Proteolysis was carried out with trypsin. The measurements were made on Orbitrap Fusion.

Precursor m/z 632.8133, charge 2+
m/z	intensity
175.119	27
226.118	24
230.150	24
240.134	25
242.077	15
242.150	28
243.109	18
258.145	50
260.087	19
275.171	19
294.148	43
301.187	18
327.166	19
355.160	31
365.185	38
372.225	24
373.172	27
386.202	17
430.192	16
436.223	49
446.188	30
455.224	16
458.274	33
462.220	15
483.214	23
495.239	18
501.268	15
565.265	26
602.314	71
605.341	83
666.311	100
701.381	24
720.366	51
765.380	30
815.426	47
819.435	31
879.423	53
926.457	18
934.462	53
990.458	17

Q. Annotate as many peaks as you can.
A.
- y1, 175.119
- y4, 458.274
- y5, 605.341
- y6, 720.366
- y7, 819.435
- y8, 934.462
- b4, 446.188

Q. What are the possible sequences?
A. SDKDVDFPVSR - 0.98
Probable second peptide in the scan: SGLQNVTEAAM[Oxidation]K/2 at m/z 632.81, with b3 258.145, y2 294.148, y3 365.185, b4 386.202, y4 436.223, y5 565.265, y6 666.311, y7 765.380, y8 879.423